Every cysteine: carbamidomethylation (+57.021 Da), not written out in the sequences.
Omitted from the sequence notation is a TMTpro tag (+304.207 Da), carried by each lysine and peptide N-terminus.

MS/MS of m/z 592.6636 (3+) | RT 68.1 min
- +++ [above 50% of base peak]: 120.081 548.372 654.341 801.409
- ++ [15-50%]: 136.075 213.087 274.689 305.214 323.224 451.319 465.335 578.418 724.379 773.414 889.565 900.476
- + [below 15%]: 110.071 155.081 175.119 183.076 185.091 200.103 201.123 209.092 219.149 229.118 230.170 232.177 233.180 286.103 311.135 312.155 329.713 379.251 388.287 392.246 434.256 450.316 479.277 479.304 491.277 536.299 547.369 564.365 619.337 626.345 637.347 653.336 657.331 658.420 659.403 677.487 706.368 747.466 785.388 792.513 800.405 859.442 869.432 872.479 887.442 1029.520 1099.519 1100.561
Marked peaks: 451.32: y1 +K, 548.37: y2 +P, 274.69: y2++, 747.47: y4 +AQ, 434.26: b1 +Q(deam), 491.28: b2 +G, 654.34: b3 +Y, 801.41: b4 +F, 900.48: b5 +V, 1029.52: b6 +E, 1100.56: b7 +A, 658.42: y3-H2O, 659.40: y3-NH3, 626.35: a3, 773.41: a4, 872.48: a5, 200.10: int. AQ, 201.12: int. VE-CO, 229.12: int. VE, 120.08: Imm-F, 136.08: Imm-Y, 305.21: intact tag
Peptide matches:
1) Q(deam)GYFVEAQPK	secure, 99%
PTMs: deamidation on Q1 | Elemental formula: C70[13C]14H128N14[15N]4O23 | Precursor mass error: -3.4 ppm | Explained intensity: 62% | Bond coverage: 9 of 9 | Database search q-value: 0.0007 | Species: Homo sapiens | Neutral mass: 1774.969 Da | Residues the ladder does not order: none

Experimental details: The biological source of the sample is Homo sapiens. Digestion of the proteins employed trypsin. Spectra were acquired by HCD fragmentation; the instrument was Orbitrap Exploris 480.